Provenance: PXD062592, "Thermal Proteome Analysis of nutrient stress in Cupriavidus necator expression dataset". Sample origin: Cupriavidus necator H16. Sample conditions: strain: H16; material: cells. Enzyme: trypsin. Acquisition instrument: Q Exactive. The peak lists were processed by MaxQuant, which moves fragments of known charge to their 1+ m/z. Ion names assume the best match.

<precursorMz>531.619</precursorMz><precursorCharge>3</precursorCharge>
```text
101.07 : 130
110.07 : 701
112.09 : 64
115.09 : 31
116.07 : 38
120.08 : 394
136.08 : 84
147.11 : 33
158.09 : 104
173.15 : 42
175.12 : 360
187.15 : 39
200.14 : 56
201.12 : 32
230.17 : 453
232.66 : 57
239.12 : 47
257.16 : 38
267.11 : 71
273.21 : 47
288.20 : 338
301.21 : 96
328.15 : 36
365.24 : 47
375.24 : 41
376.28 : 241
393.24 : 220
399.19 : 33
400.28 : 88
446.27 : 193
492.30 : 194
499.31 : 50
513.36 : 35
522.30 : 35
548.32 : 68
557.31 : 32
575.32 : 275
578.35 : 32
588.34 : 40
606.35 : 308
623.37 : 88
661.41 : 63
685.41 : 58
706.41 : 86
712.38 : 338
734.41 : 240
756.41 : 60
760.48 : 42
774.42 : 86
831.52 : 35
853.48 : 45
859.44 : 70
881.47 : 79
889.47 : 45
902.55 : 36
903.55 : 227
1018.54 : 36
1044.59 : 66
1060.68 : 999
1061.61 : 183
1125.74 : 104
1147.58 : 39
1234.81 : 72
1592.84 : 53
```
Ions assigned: 175.12 = y1 +R, 375.24 = y3 +TV, 446.27 = y4 +A, 575.32 = y5 +E, 712.38 = y6 +H, 859.44 = y7 +F, 393.24 = b1 +[TMT6plex]-Y, 492.30 = b2 +V, 606.35 = b3 +N, 734.41 = b4 +Q, 881.47 = b5 +F, 1018.54 = b6 +H, 1147.58 = b7 +E, 158.09 = y1-NH3, 257.16 = y2-NH3, 557.31 = y5-H2O, 588.34 = b3-H2O, 365.24 = a1, 578.35 = a3, 706.41 = a4, 853.48 = a5, 1592.84 = parent, 201.12 = int. TV, 239.12 = int. HE-CO, 267.11 = int. HE, 101.07 = imm(Q), 110.07 = imm(H), 112.09 = imm(R-NH3), 120.08 = imm(F), 136.08 = imm(Y), 230.17 = intact tag
Top candidate: [TMT6plex]-YVNQFHEATVR (99%)
Chemical formula: C69[13C]4H110N19[15N]O20
Monoisotopic mass: 1591.8310 Da
Matched intensity: 58%
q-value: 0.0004
From protein: ABC-type transporter, periplasmic component: HAAT family (H16_A1043, Q0KCT6)
Location: 353-363
Taxon: Cupriavidus necator
Observed mass: 1591.835 Da